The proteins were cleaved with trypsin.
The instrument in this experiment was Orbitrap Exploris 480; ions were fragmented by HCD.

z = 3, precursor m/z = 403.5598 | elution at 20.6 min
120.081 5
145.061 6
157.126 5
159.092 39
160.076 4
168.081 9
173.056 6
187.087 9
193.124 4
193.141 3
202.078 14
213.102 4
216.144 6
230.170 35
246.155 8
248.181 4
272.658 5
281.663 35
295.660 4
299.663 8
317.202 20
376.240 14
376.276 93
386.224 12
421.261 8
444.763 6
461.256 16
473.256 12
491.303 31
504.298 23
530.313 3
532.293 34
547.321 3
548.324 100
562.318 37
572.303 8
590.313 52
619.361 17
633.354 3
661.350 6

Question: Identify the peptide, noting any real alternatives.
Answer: [TMT6plex]-SSWAGDK[TMT6plex] (0.99)

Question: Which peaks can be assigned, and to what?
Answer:
145.061  int GD-CO
159.092  immonium W
173.056  int GD
230.170  whole tag
246.155  y2++
317.202  b1
376.240  a2
376.276  y1
386.224  b2-H2O
491.303  y2
530.313  y3-H2O
548.324  y3
562.318  a3
572.303  b3-H2O
590.313  b3
619.361  y4
633.354  a4
661.350  b4

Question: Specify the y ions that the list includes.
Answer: y1, y2, y3 and y4.

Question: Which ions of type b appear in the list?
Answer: b1, b3 and b4.

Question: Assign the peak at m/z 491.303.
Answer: Ion y2 is the peak at m/z 491.303: the last 2 residues (DK), charge 1+.

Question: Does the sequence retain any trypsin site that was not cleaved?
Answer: None.